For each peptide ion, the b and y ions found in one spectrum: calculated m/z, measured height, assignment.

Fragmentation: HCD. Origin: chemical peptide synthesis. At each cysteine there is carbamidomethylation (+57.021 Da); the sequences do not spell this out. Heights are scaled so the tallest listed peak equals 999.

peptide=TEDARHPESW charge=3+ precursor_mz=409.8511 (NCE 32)
m/z 205.097 (I=667) <y1>
m/z 231.098 (I=284) <b2>
m/z 292.129 (I=323) <y2>
m/z 346.124 (I=95) <b3>
m/z 355.664 (I=131) <b6^2>
m/z 404.191 (I=274) <b7^2>
m/z 468.712 (I=258) <b8^2>
m/z 512.228 (I=100) <b9^2>
m/z 518.225 (I=75) <y4>
m/z 573.263 (I=694) <b5>
m/z 710.322 (I=999) <b6>
m/z 811.385 (I=86) <y6>

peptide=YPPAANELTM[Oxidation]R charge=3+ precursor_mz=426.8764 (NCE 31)
m/z 175.119 (I=999) <y1>
m/z 212.105 (I=70) <y3^2>
m/z 261.123 (I=678) <b2>
m/z 322.154 (I=256) <y2>
m/z 358.176 (I=64) <b3>
m/z 423.202 (I=748) <y3>
m/z 429.213 (I=314) <b4>
m/z 500.250 (I=242) <b5>
m/z 509.753 (I=84) <y9^2>
m/z 536.286 (I=334) <y4>
m/z 558.279 (I=59) <y10^2>
m/z 614.293 (I=280) <b6>
m/z 665.329 (I=134) <y5>
m/z 743.336 (I=149) <b7>
m/z 779.372 (I=122) <y6>
m/z 850.409 (I=164) <y7>
m/z 921.446 (I=145) <y8>

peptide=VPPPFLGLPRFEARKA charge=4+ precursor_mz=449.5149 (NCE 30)
m/z 187.629 (I=2) <y3^2>
m/z 197.128 (I=116) <b2>
m/z 218.150 (I=6) <y2>
m/z 223.148 (I=32) <y4^2>
m/z 293.172 (I=2) <y7^3>
m/z 294.181 (I=24) <b3>
m/z 325.523 (I=31) <y8^3>
m/z 374.251 (I=6) <y3>
m/z 382.224 (I=6) <y10^3>
m/z 391.234 (I=45) <b4>
m/z 419.919 (I=5) <y11^3>
m/z 445.288 (I=42) <y4>
m/z 468.942 (I=4) <y12^3>
m/z 487.780 (I=523) <y8^2>
m/z 501.293 (I=279) <y13^3>
m/z 533.644 (I=999) <y14^3>
m/z 537.827 (I=8) <b10^2>
m/z 538.302 (I=113) <b5>
m/z 544.322 (I=63) <y9^2>
m/z 565.995 (I=78) <y15^3>
m/z 572.833 (I=764) <y10^2>
m/z 574.331 (I=35) <y5>
m/z 629.375 (I=273) <y11^2>
m/z 651.386 (I=2) <b6>
m/z 702.909 (I=170) <y12^2>
m/z 708.408 (I=28) <b7>
m/z 721.399 (I=13) <y6>
m/z 751.436 (I=360) <y13^2>
m/z 799.962 (I=32) <y14^2>

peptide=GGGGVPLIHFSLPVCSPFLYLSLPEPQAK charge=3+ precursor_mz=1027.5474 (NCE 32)
m/z 115.050 (I=5) <b2>
m/z 147.113 (I=31) <y1>
m/z 172.072 (I=7) <b3>
m/z 218.150 (I=59) <y2>
m/z 229.093 (I=108) <b4>
m/z 328.162 (I=108) <b5>
m/z 346.208 (I=12) <y3>
m/z 443.261 (I=999) <y4>
m/z 538.298 (I=32) <b7>
m/z 568.317 (I=12) <b12^2>
m/z 572.304 (I=44) <y5>
m/z 573.314 (I=22) <y10^2>
m/z 616.843 (I=23) <b13^2>
m/z 629.856 (I=8) <y11^2>
m/z 651.382 (I=67) <b8>
m/z 669.357 (I=959) <y6>
m/z 703.390 (I=36) <y12^2>
m/z 751.916 (I=20) <y13^2>
m/z 782.441 (I=205) <y7>
m/z 788.441 (I=68) <b9>
m/z 789.909 (I=22) <b16^2>
m/z 795.432 (I=11) <y14^2>
m/z 838.435 (I=27) <b17^2>
m/z 869.473 (I=380) <y8>
m/z 911.969 (I=28) <b18^2>
m/z 935.510 (I=44) <b10>
m/z 968.511 (I=23) <b19^2>
m/z 973.508 (I=13) <y17^2>
m/z 982.557 (I=216) <y9>
m/z 1022.542 (I=55) <b11>
m/z 1106.585 (I=12) <b21^2>
m/z 1135.626 (I=190) <b12>
m/z 1145.620 (I=251) <y10>
m/z 1232.679 (I=24) <b13>
m/z 1258.704 (I=77) <y11>
m/z 1331.747 (I=82) <b14>
m/z 1405.773 (I=27) <y12>
m/z 1491.778 (I=38) <b15>
m/z 1502.825 (I=85) <y13>
m/z 1578.810 (I=48) <b16>
m/z 1589.857 (I=25) <y14>

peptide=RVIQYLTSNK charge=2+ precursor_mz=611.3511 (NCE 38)
m/z 147.113 (I=356) <y1>
m/z 256.177 (I=75) <b2>
m/z 261.156 (I=341) <y2>
m/z 330.695 (I=43) <b5^2>
m/z 348.188 (I=263) <y3>
m/z 369.261 (I=193) <b3>
m/z 387.237 (I=11) <b6^2>
m/z 437.761 (I=109) <b7^2>
m/z 449.235 (I=177) <y4>
m/z 497.319 (I=813) <b4>
m/z 562.320 (I=43) <y5>
m/z 660.383 (I=999) <b5>
m/z 725.383 (I=27) <y6>
m/z 773.467 (I=430) <b6>
m/z 853.441 (I=9) <y7>
m/z 874.515 (I=212) <b7>
m/z 961.547 (I=165) <b8>
m/z 966.525 (I=11) <y8>
m/z 1075.589 (I=168) <b9>

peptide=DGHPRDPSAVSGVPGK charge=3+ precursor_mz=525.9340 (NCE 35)
m/z 147.113 (I=177) <y1>
m/z 173.056 (I=35) <b2>
m/z 204.134 (I=183) <y2>
m/z 301.187 (I=999) <y3>
m/z 310.115 (I=262) <b3>
m/z 322.192 (I=13) <y7^2>
m/z 339.651 (I=118) <b6^2>
m/z 388.178 (I=30) <b7^2>
m/z 400.255 (I=21) <y4>
m/z 431.694 (I=128) <b8^2>
m/z 457.277 (I=50) <y5>
m/z 467.212 (I=224) <b9^2>
m/z 516.747 (I=118) <b10^2>
m/z 544.309 (I=161) <y6>
m/z 560.263 (I=55) <b11^2>
m/z 563.268 (I=20) <b5>
m/z 588.773 (I=125) <b12^2>
m/z 633.844 (I=312) <y13^2>
m/z 638.307 (I=30) <b13^2>
m/z 643.377 (I=42) <y7>
m/z 678.295 (I=43) <b6>
m/z 714.414 (I=25) <y8>
m/z 862.380 (I=33) <b8>
m/z 898.499 (I=18) <y10>
m/z 933.417 (I=152) <b9>
m/z 1032.486 (I=26) <b10>
m/z 1176.539 (I=74) <b12>

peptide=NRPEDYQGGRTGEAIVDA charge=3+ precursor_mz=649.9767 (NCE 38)
m/z 205.082 (I=469) <y2>
m/z 271.151 (I=177) <b2>
m/z 304.150 (I=52) <y3>
m/z 388.172 (I=6) <b6^2>
m/z 452.201 (I=6) <b7^2>
m/z 497.247 (I=59) <b4>
m/z 587.273 (I=43) <b10^2>
m/z 612.274 (I=375) <b5>
m/z 637.797 (I=11) <b11^2>
m/z 666.308 (I=46) <b12^2>
m/z 674.336 (I=7) <y7>
m/z 730.829 (I=999) <b13^2>
m/z 766.348 (I=866) <b14^2>
m/z 775.337 (I=55) <b6>
m/z 822.890 (I=345) <b15^2>
m/z 872.424 (I=49) <b16^2>
m/z 903.396 (I=35) <b7>
m/z 929.938 (I=36) <b17^2>
m/z 960.417 (I=12) <b8>
m/z 1017.438 (I=11) <b9>
m/z 1045.527 (I=17) <y11>

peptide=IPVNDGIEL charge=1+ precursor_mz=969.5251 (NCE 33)
m/z 211.144 (I=567) <b2>
m/z 261.145 (I=79) <y2>
m/z 310.213 (I=191) <b3>
m/z 424.255 (I=383) <b4>
m/z 539.282 (I=480) <b5>
m/z 546.277 (I=20) <y5>
m/z 596.304 (I=999) <b6>
m/z 660.320 (I=122) <y6>
m/z 709.388 (I=294) <b7>
m/z 759.388 (I=22) <y7>
m/z 838.430 (I=347) <b8>
m/z 856.441 (I=458) <y8>

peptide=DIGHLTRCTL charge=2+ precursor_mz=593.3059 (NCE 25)
m/z 132.102 (I=19) <y1>
m/z 229.118 (I=68) <b2>
m/z 233.150 (I=33) <y2>
m/z 286.140 (I=22) <b3>
m/z 393.180 (I=43) <y3>
m/z 397.219 (I=23) <b7^2>
m/z 423.199 (I=303) <b4>
m/z 450.740 (I=440) <y7^2>
m/z 477.235 (I=106) <b8^2>
m/z 479.250 (I=999) <y8^2>
m/z 527.759 (I=396) <b9^2>
m/z 535.792 (I=436) <y9^2>
m/z 536.283 (I=426) <b5>
m/z 549.281 (I=102) <y4>
m/z 637.330 (I=41) <b6>
m/z 650.329 (I=477) <y5>
m/z 763.413 (I=517) <y6>
m/z 793.432 (I=53) <b7>
m/z 900.472 (I=72) <y7>
m/z 953.462 (I=22) <b8>
m/z 957.493 (I=301) <y8>